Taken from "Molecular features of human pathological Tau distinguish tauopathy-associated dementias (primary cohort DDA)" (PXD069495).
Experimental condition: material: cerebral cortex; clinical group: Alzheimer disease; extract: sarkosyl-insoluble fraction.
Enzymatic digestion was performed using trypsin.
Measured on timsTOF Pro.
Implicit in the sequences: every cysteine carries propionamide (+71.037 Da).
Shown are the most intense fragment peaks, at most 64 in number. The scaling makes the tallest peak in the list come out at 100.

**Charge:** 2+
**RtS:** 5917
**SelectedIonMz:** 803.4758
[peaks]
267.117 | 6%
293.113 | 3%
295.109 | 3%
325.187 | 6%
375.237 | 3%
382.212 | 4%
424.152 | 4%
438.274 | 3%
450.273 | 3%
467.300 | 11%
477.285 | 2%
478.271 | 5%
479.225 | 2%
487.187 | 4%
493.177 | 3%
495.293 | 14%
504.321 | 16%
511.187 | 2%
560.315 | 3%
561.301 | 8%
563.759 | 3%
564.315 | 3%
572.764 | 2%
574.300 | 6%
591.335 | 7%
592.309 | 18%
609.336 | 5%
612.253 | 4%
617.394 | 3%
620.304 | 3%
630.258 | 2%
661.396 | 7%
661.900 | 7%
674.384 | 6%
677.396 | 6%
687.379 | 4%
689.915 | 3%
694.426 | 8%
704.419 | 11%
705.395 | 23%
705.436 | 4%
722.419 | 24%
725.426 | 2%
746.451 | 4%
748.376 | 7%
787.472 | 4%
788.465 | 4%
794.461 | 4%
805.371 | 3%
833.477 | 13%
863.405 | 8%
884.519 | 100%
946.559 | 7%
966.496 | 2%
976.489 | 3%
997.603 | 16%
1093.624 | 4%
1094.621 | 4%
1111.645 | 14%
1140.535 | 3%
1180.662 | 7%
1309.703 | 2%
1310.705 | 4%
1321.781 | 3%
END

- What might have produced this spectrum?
  GGLGPLNIPLLADVTR, 0.99

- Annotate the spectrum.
  325.187 -> int(PLN); 375.237 -> y3; 382.212 -> b5; 438.274 -> int(PLNI); 467.300 -> a6; 477.285 -> b6-H2O; 495.293 -> b6; 561.301 -> y5; 591.335 -> b7-H2O; 592.309 -> b7-NH3; 609.336 -> b7; 661.396 -> y12^2; 661.900 -> y12^2 iso1; 674.384 -> y6; 689.915 -> y13^2; 694.426 -> a8; 704.419 -> b8-H2O; 705.395 -> b8-NH3; 722.419 -> b8; 746.451 -> y14^2; 787.472 -> y7; 794.461 -> prec-H2O^2; 884.519 -> y8; 997.603 -> y9; 1093.624 -> y10-H2O; 1094.621 -> y10-NH3; 1111.645 -> y10; 1321.781 -> y12

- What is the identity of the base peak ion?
  m/z 884.519 is identified as y8, representing the last 8 residues (PLLADVTR), charge 1+.